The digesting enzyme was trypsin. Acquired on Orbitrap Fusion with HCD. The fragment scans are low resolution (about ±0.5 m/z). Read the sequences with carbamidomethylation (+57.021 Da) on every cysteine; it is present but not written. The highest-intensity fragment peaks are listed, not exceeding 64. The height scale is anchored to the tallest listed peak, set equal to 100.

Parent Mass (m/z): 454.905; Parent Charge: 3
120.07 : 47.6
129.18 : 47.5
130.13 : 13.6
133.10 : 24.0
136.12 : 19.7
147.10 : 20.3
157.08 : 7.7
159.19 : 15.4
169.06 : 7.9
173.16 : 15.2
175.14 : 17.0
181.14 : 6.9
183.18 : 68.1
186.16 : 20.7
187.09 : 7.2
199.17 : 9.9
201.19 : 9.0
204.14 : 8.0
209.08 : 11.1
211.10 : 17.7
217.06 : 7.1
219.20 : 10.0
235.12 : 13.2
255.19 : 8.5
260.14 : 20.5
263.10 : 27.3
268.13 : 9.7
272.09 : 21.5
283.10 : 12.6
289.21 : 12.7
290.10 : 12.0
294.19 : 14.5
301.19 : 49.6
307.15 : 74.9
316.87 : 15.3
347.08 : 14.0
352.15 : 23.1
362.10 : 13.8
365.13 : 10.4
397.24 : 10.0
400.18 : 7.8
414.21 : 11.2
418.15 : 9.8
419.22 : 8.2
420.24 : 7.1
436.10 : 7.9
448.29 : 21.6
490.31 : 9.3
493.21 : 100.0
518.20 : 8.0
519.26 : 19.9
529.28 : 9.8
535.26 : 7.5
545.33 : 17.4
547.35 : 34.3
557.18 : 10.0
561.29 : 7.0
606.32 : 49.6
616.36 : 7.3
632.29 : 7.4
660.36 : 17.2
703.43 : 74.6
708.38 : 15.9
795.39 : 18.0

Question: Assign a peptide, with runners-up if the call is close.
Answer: GKDFVLPIGECK
Assignment confidence: 0.99

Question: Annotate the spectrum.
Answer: 120.07 -> imm(F), 129.18 -> y1-H2O, 147.10 -> y1, 169.06 -> b2-NH3, 186.16 -> b2, 289.21 -> y2-H2O, 301.19 -> b3, 307.15 -> y2, 352.15 -> y6++, 448.29 -> b4, 493.21 -> y4, 529.28 -> b5-H2O or b10++, 547.35 -> b5, 606.32 -> y5, 660.36 -> b6, 703.43 -> y6

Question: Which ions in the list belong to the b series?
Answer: b2, b3, b4, b5 and b6.

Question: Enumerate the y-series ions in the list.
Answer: y1, y2, y4, y5 and y6.